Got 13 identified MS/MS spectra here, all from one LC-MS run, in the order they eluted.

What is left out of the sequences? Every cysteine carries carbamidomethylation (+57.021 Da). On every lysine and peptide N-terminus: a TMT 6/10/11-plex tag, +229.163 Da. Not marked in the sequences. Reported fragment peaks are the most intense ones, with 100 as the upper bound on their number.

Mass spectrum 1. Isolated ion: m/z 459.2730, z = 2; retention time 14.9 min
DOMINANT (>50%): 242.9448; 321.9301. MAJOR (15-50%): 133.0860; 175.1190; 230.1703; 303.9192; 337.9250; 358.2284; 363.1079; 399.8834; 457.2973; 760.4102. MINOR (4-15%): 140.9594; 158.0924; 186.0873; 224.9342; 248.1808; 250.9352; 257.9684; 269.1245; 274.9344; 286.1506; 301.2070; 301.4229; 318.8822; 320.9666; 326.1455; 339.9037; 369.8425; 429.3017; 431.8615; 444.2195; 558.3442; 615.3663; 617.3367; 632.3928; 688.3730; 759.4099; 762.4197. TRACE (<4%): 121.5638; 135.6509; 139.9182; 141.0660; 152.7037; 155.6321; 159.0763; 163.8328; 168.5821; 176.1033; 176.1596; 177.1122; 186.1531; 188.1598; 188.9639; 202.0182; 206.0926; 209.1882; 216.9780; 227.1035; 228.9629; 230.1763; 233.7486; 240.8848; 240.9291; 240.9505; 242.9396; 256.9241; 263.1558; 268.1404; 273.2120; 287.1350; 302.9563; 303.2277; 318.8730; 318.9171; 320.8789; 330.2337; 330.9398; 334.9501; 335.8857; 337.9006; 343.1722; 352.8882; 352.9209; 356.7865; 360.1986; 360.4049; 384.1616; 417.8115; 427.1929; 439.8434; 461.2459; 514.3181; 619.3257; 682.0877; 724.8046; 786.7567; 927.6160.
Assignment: AGVTGQR, 0.99
Molecular formula: C35[13C]4H69N12[15N]O12
Monoisotopic mass: 916.5293 Da
Precursor error: +2.3 ppm
Protein match: Laminin subunit alpha-5 (Lama5, Q61001)
Position in protein: 2046-2052
Observed mass: 916.531 Da
Assigned peaks:
ion	m/z
y1 +R	175.1190
y3 +GQ	360.1986
y4 +T	461.2459
y6 +GV	617.3367
b1 +A	301.2070
b2 +G	358.2284
b3 +V	457.2973
b4 +T	558.3442
b5 +G	615.3663
y1-NH3	158.0924
y2-NH3	286.1506
y3-NH3	343.1722
y4-NH3	444.2195
a1	273.2120
a2	330.2337
a3	429.3017
internal-TGQ-H2O	269.1245
internal-TGQ	287.1350
cleaved tag	230.1703

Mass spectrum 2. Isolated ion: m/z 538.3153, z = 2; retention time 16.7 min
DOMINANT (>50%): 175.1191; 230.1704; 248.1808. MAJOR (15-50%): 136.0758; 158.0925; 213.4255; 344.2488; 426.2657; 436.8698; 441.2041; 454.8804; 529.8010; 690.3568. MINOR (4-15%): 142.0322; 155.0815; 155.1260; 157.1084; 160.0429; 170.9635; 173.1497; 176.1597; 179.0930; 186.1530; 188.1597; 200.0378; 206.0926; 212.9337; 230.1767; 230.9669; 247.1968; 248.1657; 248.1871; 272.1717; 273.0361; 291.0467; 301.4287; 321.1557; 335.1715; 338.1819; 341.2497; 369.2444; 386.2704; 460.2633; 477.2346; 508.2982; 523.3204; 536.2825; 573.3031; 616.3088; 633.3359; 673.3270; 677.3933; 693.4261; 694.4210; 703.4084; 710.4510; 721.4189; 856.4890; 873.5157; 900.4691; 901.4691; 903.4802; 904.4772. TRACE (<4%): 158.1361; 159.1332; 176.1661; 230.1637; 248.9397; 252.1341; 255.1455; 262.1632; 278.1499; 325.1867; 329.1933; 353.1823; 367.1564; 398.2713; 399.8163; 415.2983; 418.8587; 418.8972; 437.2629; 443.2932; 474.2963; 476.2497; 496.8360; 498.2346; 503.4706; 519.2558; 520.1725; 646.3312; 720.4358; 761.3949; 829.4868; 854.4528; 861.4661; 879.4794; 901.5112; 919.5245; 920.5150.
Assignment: RGPPTYR, 0.95
Molecular formula: C45[13C]4H79N14[15N]O12
Monoisotopic mass: 1074.6137 Da
Precursor error: +2.2 ppm
Protein match: Laminin subunit alpha-1 (Lama1, P19137)
Position in protein: 176-182
Observed mass: 1074.616 Da
Assigned peaks:
ion	m/z
y1 +R	175.1191
y2 +Y	338.1819
y4 +PT	536.2825
y5 +P	633.3359
y6 +G	690.3568
b1 +R	386.2704
b2 +G	443.2932
b6	901.5112
y1-H2O	157.1084
y1-NH3	158.0925
y2-NH3	321.1557
y4-NH3	519.2558
y5-NH3	616.3088
y6-NH3	673.3270
b2-NH3	426.2657
b3-NH3	523.3204
b5-H2O	720.4358
b5-NH3	721.4189
a2	415.2983
a6	873.5157
parent-NH3++	529.8010
internal-GPP	252.1341
internal-GPPT	353.1823
immonium Y	136.0758
cleaved tag	230.1704

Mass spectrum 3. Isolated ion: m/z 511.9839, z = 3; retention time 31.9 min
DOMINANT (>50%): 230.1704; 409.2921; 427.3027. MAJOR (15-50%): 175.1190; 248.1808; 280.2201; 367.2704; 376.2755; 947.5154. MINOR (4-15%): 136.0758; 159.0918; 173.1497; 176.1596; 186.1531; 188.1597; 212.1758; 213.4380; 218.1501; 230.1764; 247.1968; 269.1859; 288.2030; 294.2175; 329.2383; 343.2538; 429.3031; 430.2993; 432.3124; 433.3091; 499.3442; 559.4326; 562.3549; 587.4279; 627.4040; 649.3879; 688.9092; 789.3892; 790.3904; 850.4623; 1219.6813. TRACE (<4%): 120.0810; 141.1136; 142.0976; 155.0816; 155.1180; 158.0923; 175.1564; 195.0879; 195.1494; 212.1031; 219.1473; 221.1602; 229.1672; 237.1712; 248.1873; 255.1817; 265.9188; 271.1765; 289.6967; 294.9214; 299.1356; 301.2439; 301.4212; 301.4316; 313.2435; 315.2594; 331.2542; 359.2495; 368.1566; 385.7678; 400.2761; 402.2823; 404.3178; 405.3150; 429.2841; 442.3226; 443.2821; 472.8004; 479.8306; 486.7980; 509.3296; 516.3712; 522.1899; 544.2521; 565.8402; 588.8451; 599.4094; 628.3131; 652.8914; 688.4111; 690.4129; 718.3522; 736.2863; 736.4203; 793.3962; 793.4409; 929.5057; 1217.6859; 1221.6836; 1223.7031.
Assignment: KPGGSSWK, 0.90
Molecular formula: C62[13C]12H119N14[15N]3O17
Monoisotopic mass: 1532.9283 Da
Precursor error: +1.0 ppm
Protein match: Rho GTPase-activating protein 33 (Arhgap33, Q80YF9)
Position in protein: 609-616
Observed mass: 1532.930 Da
Assigned peaks:
ion	m/z
y1 +K	376.2755
y2 +W	562.3549
y3 +S	649.3879
y4 +S	736.4203
y5 +G	793.4409
y6 +G	850.4623
y7 +P	947.5154
b1 +K	587.4279
b1++	294.2175
b5++	443.2821
b6++ +S	486.7980
y1-NH3	359.2495
y7-H2O	929.5057
a1	559.4326
immonium W	159.0918
cleaved tag	230.1704

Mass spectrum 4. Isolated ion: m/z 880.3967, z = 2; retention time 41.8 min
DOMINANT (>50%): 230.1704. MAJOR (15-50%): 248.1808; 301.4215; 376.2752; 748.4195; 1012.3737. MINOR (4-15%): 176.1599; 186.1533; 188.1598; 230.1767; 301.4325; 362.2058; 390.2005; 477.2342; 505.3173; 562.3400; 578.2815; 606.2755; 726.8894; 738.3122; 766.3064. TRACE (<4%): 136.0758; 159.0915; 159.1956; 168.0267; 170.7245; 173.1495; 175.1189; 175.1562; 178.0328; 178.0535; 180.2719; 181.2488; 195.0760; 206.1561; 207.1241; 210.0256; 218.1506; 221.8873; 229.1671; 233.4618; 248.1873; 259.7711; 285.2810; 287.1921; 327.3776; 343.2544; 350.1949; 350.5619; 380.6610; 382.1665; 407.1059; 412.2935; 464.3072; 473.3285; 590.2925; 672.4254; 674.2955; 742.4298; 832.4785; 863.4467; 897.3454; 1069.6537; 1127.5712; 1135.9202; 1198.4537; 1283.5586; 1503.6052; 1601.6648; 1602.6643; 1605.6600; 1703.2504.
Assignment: CSECMDWGEK, 0.99
Molecular formula: C67[13C]8H116N16[15N]2O24S3
Monoisotopic mass: 1758.7781 Da
Precursor error: +0.4 ppm
Protein match: Transmembrane protein 50A (Tmem50a, Q9CXL1)
Position in protein: 10-19
Observed mass: 1758.779 Da
Assigned peaks:
ion	m/z
y1 +K	376.2752
y2 +E	505.3173
y3 +G	562.3400
y4 +W	748.4195
y5 +D	863.4467
y8 +ECM	1283.5586
b1 +C	390.2005
b2 +S	477.2342
b3 +E	606.2755
b4 +C	766.3064
b5 +M	897.3454
b6 +D	1012.3737
b7 +W	1198.4537
a1	362.2058
a3	578.2815
a4	738.3122
internal-CMD	407.1059
immonium W	159.0915
cleaved tag	230.1704

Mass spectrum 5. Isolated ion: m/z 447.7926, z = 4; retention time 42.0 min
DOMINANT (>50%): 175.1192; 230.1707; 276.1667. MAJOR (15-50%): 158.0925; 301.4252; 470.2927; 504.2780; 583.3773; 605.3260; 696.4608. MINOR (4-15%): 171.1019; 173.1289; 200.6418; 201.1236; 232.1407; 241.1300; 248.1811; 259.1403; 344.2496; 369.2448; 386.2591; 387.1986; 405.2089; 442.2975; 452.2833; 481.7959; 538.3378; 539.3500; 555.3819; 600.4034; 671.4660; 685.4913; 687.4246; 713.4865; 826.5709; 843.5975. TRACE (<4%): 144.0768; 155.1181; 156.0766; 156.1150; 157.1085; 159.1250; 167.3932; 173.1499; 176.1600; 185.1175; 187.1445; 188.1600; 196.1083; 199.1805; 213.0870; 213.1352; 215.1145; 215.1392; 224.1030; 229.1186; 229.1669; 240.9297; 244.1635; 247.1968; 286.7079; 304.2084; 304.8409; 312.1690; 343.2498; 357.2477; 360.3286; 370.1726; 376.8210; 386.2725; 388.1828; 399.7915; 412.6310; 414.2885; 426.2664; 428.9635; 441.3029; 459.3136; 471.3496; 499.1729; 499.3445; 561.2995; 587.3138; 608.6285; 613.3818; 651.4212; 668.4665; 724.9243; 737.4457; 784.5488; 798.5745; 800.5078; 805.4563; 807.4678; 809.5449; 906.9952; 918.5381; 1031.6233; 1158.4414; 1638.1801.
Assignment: RTLLIKTVETR, 0.99
Molecular formula: C74[13C]8H148N20[15N]2O21
Monoisotopic mass: 1787.1398 Da
Precursor error: +0.8 ppm
Protein match: Vimentin (Vim, P20152)
Position in protein: 440-450
Observed mass: 1787.141 Da
Assigned peaks:
ion	m/z
y1 +R	175.1192
y2 +T	276.1667
y3 +E	405.2089
y4 +V	504.2780
y5 +T	605.3260
y6++ +K	481.7959
y7++ +I	538.3378
y9++ +LL	651.4212
b1 +R	386.2725
b2++ +T	244.1635
b3 +L	600.4034
b4 +L	713.4865
b4++	357.2477
b5 +I	826.5709
b7+++ +KT	428.9635
y1-H2O	157.1085
y1-NH3	158.0925
y2-NH3	259.1403
y3-H2O	387.1986
y3-NH3	388.1828
y5-H2O	587.3138
b2-NH3	470.2927
b3-NH3	583.3773
b4-NH3	696.4608
b5-NH3	809.5449
a4	685.4913
a5	798.5745
internal-TV-CO	173.1289
internal-TL-CO	187.1445
internal-TV	201.1236
internal-TL	215.1392
internal-VE	229.1186
internal-KT-H2O	441.3029
internal-KT	459.3136
internal-IK	471.3496
internal-IKTV	671.4660
internal-KTVE	687.4246
cleaved tag	230.1707

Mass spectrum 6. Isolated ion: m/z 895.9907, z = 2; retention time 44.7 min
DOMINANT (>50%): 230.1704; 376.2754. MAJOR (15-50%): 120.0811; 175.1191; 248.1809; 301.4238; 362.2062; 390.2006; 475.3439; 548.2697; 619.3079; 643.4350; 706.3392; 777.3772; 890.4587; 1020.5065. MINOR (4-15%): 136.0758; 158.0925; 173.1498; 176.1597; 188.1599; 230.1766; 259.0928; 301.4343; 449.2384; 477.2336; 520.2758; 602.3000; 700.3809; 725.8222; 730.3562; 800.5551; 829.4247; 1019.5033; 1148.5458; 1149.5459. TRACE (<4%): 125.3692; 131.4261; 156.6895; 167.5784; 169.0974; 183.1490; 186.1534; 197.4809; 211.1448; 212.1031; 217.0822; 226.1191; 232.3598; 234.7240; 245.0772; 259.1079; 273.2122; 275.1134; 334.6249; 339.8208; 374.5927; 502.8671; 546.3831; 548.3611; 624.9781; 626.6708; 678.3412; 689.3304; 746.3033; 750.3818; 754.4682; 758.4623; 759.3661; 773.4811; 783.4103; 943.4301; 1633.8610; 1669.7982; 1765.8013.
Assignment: CSAASALEEPAVK, 0.99
Molecular formula: C71[13C]8H133N17[15N]2O25S
Monoisotopic mass: 1789.9650 Da
Precursor error: +1.0 ppm
Protein match: Remodeling and spacing factor 1 (Rsf1, E9PWW9)
Position in protein: 270-282
Observed mass: 1789.967 Da
Assigned peaks:
ion	m/z
y1 +K	376.2754
y2 +V	475.3439
y3 +A	546.3831
y4 +P	643.4350
b1 +C	390.2006
b2 +S	477.2336
b3 +A	548.2697
b4 +A	619.3079
b5 +S	706.3392
b6 +A	777.3772
b7 +L	890.4587
b8 +E	1019.5033
b9 +E	1148.5458
y5-H2O	754.4682
b6-H2O	759.3661
a1	362.2062
a2	449.2384
a3	520.2758
a5	678.3412
cleaved tag	230.1704

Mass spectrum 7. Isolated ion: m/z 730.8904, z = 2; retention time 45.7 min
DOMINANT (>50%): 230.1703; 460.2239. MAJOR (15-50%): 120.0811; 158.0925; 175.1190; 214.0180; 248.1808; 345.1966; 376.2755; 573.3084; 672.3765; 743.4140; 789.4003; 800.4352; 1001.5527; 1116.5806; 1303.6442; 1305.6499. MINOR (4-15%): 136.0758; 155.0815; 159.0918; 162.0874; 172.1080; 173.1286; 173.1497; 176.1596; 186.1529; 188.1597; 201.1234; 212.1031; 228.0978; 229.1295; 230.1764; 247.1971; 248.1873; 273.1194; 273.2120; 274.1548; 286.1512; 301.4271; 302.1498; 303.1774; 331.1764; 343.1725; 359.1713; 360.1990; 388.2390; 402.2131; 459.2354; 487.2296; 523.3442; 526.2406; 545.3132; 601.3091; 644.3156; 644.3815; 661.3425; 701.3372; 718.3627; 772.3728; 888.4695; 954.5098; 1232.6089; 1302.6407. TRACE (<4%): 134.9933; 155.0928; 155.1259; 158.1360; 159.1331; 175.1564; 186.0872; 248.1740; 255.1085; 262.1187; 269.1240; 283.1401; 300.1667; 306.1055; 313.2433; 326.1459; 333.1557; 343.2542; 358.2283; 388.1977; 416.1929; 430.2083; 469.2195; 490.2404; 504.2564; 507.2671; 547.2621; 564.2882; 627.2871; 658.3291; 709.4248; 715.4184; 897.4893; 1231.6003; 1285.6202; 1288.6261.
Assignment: DDLVAGPGFGGAR, 0.99
Molecular formula: C61[13C]4H102N17[15N]O20
Monoisotopic mass: 1459.7622 Da
Precursor error: +2.7 ppm
Protein match: Palmitoyltransferase ZDHHC8 (Zdhhc8, Q5Y5T5)
Position in protein: 605-617
Observed mass: 1459.766 Da
Assigned peaks:
ion	m/z
y1 +R	175.1190
y3 +GA	303.1774
y4 +G	360.1990
y5 +F	507.2671
y6 +G	564.2882
y7 +P	661.3425
y7++	331.1764
y8 +G	718.3627
y9 +A	789.4003
y10 +V	888.4695
y11 +L	1001.5527
y12 +D	1116.5806
b1 +D	345.1966
b2 +D	460.2239
b3 +L	573.3084
b4 +V	672.3765
b5 +A	743.4140
b6 +G	800.4352
b7 +P	897.4893
b8 +G	954.5098
y1-NH3	158.0925
y2-NH3	229.1295
y3-NH3	286.1512
y4-NH3	343.1725
y5-NH3	490.2404
y6-NH3	547.2621
y7-NH3	644.3156
y8-NH3	701.3372
y9-NH3	772.3728
a3	545.3132
a4	644.3815
a5	715.4184
internal-GP	155.0815
internal-GGA	186.0872
internal-GPG	212.1031
internal-GFG	262.1187
internal-AGPG	283.1401
internal-PGF	302.1498
internal-FGGA	333.1557
internal-GPGF	359.1713
internal-PGFGG	416.1929
internal-PGFGGA	487.2296
immonium F	120.0811
cleaved tag	230.1703

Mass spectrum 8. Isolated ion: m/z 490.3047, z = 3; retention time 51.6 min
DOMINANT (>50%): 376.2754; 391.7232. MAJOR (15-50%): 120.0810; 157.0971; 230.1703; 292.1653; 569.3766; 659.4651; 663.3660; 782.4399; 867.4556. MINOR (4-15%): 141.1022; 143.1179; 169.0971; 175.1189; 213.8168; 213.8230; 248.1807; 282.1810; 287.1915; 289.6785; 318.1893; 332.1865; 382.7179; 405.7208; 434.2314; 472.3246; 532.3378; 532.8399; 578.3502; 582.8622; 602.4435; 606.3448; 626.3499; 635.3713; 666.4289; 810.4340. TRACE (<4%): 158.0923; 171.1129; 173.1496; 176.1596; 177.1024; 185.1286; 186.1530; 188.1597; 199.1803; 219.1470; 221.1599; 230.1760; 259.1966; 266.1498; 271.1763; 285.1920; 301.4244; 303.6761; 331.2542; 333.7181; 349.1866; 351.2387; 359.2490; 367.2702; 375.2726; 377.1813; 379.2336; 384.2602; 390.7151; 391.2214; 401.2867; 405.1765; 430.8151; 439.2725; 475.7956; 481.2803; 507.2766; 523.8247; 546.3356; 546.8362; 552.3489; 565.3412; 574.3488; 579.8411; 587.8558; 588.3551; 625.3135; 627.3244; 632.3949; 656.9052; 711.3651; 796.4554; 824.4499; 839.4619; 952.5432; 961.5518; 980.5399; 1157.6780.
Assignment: YVNNFILK, 0.85 or other, 0.15
Molecular formula: C65[13C]8H115N13[15N]2O16
Monoisotopic mass: 1467.8855 Da
Precursor error: +4.6 ppm
Protein match: Kelch-like protein 9 (Klhl9, Q6ZPT1)
Position in protein: 172-179
Observed mass: 1467.892 Da
Assigned peaks:
ion	m/z
y1 +K	376.2754
y3 +IL	602.4435
b3 +YVN	606.3448
b5 +NF	867.4556
b6 +I	980.5399
y1-NH3	359.2490
a3	578.3502
a5	839.4619
a6	952.5432
immonium F	120.0810
cleaved tag	230.1703
Apparently also in the isolation window: RRGPPGAGLTVPPALLR [z=4] - y1 175.1189, y3 401.2867, y4 472.3246, y5 569.3766, y6 666.4289

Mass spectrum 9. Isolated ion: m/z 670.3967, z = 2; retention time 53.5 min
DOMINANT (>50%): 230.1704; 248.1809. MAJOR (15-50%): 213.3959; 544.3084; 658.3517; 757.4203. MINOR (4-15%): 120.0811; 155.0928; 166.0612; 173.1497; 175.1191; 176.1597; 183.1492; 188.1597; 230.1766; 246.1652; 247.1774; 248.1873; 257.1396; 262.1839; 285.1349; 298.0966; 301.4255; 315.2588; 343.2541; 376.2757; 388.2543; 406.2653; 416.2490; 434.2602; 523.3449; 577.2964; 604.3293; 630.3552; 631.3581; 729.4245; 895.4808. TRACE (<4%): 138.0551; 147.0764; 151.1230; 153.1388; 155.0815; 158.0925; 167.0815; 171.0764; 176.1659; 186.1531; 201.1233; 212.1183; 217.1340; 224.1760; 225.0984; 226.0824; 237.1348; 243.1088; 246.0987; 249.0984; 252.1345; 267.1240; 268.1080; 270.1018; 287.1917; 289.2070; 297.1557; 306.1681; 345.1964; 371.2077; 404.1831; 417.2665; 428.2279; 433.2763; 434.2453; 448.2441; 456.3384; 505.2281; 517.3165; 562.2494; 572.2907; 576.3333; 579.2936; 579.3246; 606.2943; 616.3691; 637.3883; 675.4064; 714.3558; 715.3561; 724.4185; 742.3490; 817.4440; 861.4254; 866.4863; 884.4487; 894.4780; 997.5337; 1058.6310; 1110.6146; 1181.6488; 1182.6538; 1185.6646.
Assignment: LICSNFK, 0.90
Molecular formula: C55[13C]8H104N12[15N]2O15S
Monoisotopic mass: 1338.7735 Da
Precursor error: +4.0 ppm
Protein match: Myotubularin-related protein 10 (Mtmr10, Q7TPM9)
Position in protein: 68-74
Observed mass: 1338.779 Da
Assigned peaks:
ion	m/z
y1 +K	376.2757
y2 +F	523.3449
y3 +N	637.3883
y4 +S	724.4185
y5 +C	884.4487
y6 +I	997.5337
b1 +L	343.2541
b2 +I	456.3384
b3 +C	616.3691
b5 +SN	817.4440
a1	315.2588
immonium F	120.0811
cleaved tag	230.1704

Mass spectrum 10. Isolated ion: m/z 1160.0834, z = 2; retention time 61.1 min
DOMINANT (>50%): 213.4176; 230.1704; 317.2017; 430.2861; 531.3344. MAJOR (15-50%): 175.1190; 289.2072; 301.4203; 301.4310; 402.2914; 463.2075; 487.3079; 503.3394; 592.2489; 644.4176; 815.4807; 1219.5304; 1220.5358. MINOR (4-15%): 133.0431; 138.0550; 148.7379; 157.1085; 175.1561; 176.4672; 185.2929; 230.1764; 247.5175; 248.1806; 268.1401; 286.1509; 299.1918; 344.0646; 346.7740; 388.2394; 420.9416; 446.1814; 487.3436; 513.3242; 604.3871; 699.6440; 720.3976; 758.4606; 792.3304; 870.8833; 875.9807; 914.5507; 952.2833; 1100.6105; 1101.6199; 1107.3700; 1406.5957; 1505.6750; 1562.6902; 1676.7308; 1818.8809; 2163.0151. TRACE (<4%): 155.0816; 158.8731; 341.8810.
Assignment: SLTINGVADENALAEECQR, 0.99
Molecular formula: C92[13C]4H160N27[15N]O36S
Monoisotopic mass: 2318.1375 Da
Precursor error: +6.3 ppm
Protein match: DnaJ homolog subfamily B member 6 (Dnajb6, O54946)
Position in protein: 227-245
Observed mass: 2318.152 Da
Assigned peaks:
ion	m/z
y1 +R	175.1190
y3 +CQ	463.2075
y4 +E	592.2489
y6 +AE	792.3304
y10	1219.5304
b1 +S	317.2017
b2 +L	430.2861
b3 +T	531.3344
b4 +I	644.4176
b5 +N	758.4606
b6 +G	815.4807
b7 +V	914.5507
b9 +AD	1100.6105
y1-H2O	157.1085
y2-NH3	286.1509
y3-NH3	446.1814
b3-H2O	513.3242
a1	289.2072
a2	402.2914
a3	503.3394
immonium C(cam)	133.0431
cleaved tag	230.1704
y10 iso1	1220.5358

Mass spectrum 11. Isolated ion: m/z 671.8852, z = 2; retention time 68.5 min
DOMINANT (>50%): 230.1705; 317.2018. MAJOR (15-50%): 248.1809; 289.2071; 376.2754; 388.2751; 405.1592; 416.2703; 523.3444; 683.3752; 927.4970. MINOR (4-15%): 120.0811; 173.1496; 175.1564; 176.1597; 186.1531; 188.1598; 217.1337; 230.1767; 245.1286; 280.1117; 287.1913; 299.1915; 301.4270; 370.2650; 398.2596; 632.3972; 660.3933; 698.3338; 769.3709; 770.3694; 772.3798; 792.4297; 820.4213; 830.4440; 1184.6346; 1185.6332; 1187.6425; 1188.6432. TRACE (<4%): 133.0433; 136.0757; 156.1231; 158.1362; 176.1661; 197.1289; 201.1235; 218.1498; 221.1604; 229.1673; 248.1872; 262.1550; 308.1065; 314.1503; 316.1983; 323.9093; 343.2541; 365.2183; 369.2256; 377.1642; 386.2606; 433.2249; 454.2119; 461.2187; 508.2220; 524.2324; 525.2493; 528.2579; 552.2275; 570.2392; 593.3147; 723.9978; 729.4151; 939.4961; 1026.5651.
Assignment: SVPFCFK, 0.99
Molecular formula: C58[13C]8H101N11[15N]2O14S
Monoisotopic mass: 1341.7521 Da
Precursor error: +2.8 ppm
Protein match: Ankyrin repeat and sterile alpha motif domain containing 1B (Anks1b, E9QPP6)
Position in protein: 449-455
Observed mass: 1341.756 Da
Assigned peaks:
ion	m/z
y1 +K	376.2754
y2 +F	523.3444
y3 +C	683.3752
y4 +F	830.4440
y5 +P	927.4970
y6 +V	1026.5651
b1 +S	317.2018
b2 +V	416.2703
b4 +PF	660.3933
b5 +C	820.4213
b2-H2O	398.2596
a1	289.2071
a2	388.2751
a4	632.3972
a5	792.4297
internal-VP	197.1289
internal-PF-CO	217.1337
internal-PF	245.1286
internal-FC-CO	280.1117
internal-FC	308.1065
internal-PFC	405.1592
internal-PFCF	552.2275
immonium F	120.0811
immonium C(cam)	133.0433
cleaved tag	230.1705

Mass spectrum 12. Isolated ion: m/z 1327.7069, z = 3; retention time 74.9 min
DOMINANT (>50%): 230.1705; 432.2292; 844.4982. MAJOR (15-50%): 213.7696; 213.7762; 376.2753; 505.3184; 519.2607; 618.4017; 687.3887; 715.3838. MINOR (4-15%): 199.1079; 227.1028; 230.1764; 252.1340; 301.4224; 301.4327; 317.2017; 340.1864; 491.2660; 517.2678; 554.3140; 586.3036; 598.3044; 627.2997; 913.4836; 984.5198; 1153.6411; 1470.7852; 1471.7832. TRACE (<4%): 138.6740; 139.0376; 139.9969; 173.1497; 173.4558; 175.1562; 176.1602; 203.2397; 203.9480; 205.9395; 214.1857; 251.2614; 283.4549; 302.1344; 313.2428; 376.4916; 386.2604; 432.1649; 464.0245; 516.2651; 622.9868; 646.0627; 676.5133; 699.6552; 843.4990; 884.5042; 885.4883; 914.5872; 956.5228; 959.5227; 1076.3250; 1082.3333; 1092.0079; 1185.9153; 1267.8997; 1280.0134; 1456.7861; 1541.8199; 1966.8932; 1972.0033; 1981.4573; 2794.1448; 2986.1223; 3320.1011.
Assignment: SDSPVPTAPTSSGPKPSTTSVAPELATDPELEK, 0.90
Molecular formula: C165[13C]12H289N38[15N]3O61
Monoisotopic mass: 3980.1086 Da
Precursor error: -2.4 ppm
Protein match: N(6)-adenosine-methyltransferase catalytic subunit METTL3 (Mettl3, Q8C3P7)
Position in protein: 48-80
Observed mass: 3980.099 Da
Assigned peaks:
ion	m/z
y1 +K	376.2753
y2 +E	505.3184
y3 +L	618.4017
y5 +PE	844.4982
y6 +D	959.5227
y11	1470.7852
y12 +A	1541.8199
b1 +S	317.2017
b2 +D	432.2292
b3 +S	519.2607
b5 +PV	715.3838
b7 +PT	913.4836
b8 +A	984.5198
b4-H2O	598.3044
a3	491.2660
a5	687.3887
a7	885.4883
a8	956.5228
internal-PT	199.1079
internal-PE	227.1028
internal-PEL	340.1864
internal-PELATD	627.2997
cleaved tag	230.1705
y11 iso1	1471.7832

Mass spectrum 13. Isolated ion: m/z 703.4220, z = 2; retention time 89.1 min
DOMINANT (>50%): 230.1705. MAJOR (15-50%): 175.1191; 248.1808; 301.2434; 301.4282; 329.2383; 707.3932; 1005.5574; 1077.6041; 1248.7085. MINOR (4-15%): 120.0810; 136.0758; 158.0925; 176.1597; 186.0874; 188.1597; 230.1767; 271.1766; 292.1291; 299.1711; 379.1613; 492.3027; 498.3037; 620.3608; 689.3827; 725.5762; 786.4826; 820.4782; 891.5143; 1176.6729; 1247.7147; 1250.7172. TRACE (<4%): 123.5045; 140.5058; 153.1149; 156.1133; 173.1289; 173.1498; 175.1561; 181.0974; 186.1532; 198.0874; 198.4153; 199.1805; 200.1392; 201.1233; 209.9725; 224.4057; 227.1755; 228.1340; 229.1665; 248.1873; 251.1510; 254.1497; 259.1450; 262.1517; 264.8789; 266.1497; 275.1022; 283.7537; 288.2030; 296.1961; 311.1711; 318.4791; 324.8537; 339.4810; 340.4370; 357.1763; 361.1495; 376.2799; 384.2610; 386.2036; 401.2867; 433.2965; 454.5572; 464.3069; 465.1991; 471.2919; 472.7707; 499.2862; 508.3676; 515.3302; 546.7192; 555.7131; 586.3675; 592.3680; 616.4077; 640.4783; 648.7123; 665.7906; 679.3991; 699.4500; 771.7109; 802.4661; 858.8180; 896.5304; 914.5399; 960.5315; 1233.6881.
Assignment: VYQSLANLIR, 0.99
Molecular formula: C61[13C]4H109N16[15N]O17
Monoisotopic mass: 1404.8292 Da
Precursor error: +0.2 ppm
Protein match: CRK SH3-binding GNRP (Rapgef1, Q3UHC1)
Position in protein: 174-183
Observed mass: 1404.829 Da
Assigned peaks:
ion	m/z
y1 +R	175.1191
y2 +I	288.2030
y3 +L	401.2867
y4 +N	515.3302
y5 +A	586.3675
y6 +L	699.4500
y7 +S	786.4826
y8 +Q	914.5399
y9 +Y	1077.6041
b1 +V	329.2383
b2 +Y	492.3027
b3 +Q	620.3608
b4 +S	707.3932
b5 +L	820.4782
b6 +A	891.5143
b7 +N	1005.5574
y1-NH3	158.0925
y2-NH3	271.1766
y3-NH3	384.2610
y4-NH3	498.3037
y8-H2O	896.5304
b4-H2O	689.3827
b5-H2O	802.4661
a1	301.2434
a2	464.3069
a3	592.3680
a4	679.3991
internal-SL-CO	173.1289
internal-AN	186.0874
internal-LI-CO	199.1805
internal-NL-CO	200.1392
internal-SL	201.1233
internal-LI	227.1755
internal-NL	228.1340
internal-YQ	292.1291
internal-LAN	299.1711
internal-YQS-H2O	361.1495
internal-YQS	379.1613
internal-SLAN	386.2036
immonium Y	136.0758
cleaved tag	230.1705

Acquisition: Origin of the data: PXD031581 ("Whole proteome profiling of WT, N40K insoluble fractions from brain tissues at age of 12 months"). Sample: Mus musculus. The sample: run type: fraction series; material: hippocampus; time: 12 months of age; extract: RIPA-insoluble fraction (8 M urea, 2% SDS); tmt mix: wild type and N40K transgenic; fraction: 33. Digestion protease: trypsin. Which instrument and fragmentation? Q Exactive HF and HCD.